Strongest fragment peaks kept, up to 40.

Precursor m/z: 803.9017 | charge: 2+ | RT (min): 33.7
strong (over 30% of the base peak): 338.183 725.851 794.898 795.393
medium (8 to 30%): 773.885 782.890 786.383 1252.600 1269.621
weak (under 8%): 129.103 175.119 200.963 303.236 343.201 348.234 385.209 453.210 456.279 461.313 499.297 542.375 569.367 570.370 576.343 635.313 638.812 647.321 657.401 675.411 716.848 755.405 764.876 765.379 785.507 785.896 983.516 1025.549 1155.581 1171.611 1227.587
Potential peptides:
1) AIEVGRENREDYR (confidence 0.99)
Modifications: none; Monoisotopic mass: 1605.7859 Da; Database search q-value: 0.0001; Protein match: Stress-induced-phosphoprotein 1 (STIP1, P31948); Protein positions: 285-297; Species: Homo sapiens; Order not shown by the fragments: A1-E3, V4-E7, N8-R9
Peak annotations:
* 795.393 = precursor-17^2
* 794.898 = precursor-18^2
* 338.183 = y2
* 1269.621 = b11
* 1252.600 = b11-17
* 635.313 = b11^2
* 647.321 = y10^2
* 175.119 = y1
* 716.848 = b12^2
* 453.210 = y3
* 1025.549 = b9
* 755.405 = b7
* 638.812 = y10-17^2

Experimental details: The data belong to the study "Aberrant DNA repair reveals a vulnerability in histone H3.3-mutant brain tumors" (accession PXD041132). This sample is of Homo sapiens origin. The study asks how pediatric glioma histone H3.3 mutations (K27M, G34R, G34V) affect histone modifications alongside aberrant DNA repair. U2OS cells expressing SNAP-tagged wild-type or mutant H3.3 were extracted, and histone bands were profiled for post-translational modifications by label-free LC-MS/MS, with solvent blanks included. The sample: strain: U2OS; material: cells (histone gel bands from total extract). Protease for the digest: trypsin. These are HCD spectra acquired on Q Exactive HF.